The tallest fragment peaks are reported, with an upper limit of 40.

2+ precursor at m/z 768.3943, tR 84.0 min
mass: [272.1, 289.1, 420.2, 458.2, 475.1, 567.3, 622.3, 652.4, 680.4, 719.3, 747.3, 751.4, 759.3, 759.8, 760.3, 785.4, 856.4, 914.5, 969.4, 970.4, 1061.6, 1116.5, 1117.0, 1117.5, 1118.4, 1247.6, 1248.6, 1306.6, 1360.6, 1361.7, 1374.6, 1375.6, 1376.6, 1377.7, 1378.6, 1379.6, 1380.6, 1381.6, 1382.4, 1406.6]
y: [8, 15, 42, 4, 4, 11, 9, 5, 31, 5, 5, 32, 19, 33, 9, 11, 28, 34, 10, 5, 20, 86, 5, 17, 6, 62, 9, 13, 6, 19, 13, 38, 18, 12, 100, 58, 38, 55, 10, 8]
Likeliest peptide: [TMTpro]-DFIAYFGENR
Confidence: 99%
Molecular formula: C65[13C]7H103N15[15N]2O20
Calculated monoisotopic mass: 1534.7741 Da
Explained intensity: 52%
Bond coverage: 8 of 9
Labelled peaks: {"y2-17": 272.1, "y2": 289.1, "b1": 420.2, "y4-17": 458.2, "y4": 475.1, "b2": 567.3, "y5": 622.3, "a3": 652.4, "b3": 680.4, "b4": 751.4, "p-18^2": 759.8, "y6": 785.4, "y7": 856.4, "b5": 914.5, "y8": 969.4, "y8 13C": 970.4, "b6": 1061.6, "y9": 1116.5, "b8": 1247.6, "b8 13C": 1248.6, "b9": 1361.7}

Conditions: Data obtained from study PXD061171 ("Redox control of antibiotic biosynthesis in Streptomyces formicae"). Origin (species): Streptomyces formicae. Experimental condition: material: whole-cell biomass; medium: SFM agar; time: 5 days growth. enzyme=trypsin. Fragmentation by CID; spectra measured on Orbitrap Eclipse. Fragment masses are of low resolution, good to about 0.5 m/z.